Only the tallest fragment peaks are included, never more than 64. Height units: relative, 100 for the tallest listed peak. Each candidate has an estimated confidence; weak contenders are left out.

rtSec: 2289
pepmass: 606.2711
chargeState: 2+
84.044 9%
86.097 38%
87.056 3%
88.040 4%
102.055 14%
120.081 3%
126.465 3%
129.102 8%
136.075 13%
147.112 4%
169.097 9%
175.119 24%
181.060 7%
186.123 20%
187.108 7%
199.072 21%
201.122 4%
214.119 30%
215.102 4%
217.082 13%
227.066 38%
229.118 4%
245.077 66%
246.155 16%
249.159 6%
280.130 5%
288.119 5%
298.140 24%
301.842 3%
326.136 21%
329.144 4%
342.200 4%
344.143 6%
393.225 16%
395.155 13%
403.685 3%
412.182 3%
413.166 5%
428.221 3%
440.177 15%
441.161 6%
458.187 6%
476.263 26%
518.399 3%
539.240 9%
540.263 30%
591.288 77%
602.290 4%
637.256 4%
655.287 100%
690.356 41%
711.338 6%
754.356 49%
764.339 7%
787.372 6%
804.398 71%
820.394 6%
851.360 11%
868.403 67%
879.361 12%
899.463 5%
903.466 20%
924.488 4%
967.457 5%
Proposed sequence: EDVNVDM[Oxidation]FAR - 0.99
Mods: oxidation on M7 | Precursor mass error: -1.0 ppm | Share of listed intensity explained: 78% | Bond coverage: 8 of 9 | Protein: Eukaryotic translation initiation factor 3 subunit K (SMACR_06053, A0A8S8ZHC4) | Position in protein: 218-227 | Order not shown by the fragments: E1-D2
Assigned peaks: 655.287: y5, 591.288: y5-CH4SO, 804.398: y7-CH4SO, 868.403: y7, 245.077: b2, 754.356: y6, 690.356: y6-CH4SO, 227.066: b2-H2O, 214.119: int VN, 540.263: y4, 476.263: y4-CH4SO, 175.119: y1, 326.136: b3-H2O, 903.466: y8-CH4SO, 186.123: int VN-CO, 246.155: y2, 393.225: y3, 440.177: b4-H2O, 102.055: a1, 217.082: a2, 851.360: y7-NH3, 539.240: b5-H2O, 84.044: immonium E-H2O, 187.108: int DV-CO, 344.143: b3, 441.161: b4-NH3, 458.187: b4, 967.457: y8, 215.102: int DV, 329.144: int DVN, 88.040: immonium D, 87.056: immonium N, 120.081: immonium F

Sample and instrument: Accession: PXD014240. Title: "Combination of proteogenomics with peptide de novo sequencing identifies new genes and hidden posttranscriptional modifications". Material from Sordaria macrospora was analysed. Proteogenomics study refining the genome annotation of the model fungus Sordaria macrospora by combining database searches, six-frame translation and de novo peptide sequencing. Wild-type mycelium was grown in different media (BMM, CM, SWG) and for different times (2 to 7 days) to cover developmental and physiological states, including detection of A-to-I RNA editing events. Mycelium ground in liquid nitrogen, buffer extraction, ethanol precipitation, trypsin or GluC digestion; fractionated peptides on Ultimate 3000 nanoLC with Q Exactive HF, or unfractionated on Orbitrap Fusion Lumos for label-free quantification and PRM; PEAKS searches. Recorded for this sample: strain: R19027 (wild type); genotype: wild type; genome: PRJNA391581; material: mycelium; time: 7 days; medium: BMM liquid medium; method: trypsin digestion, pH 8. For digestion, trypsin was used.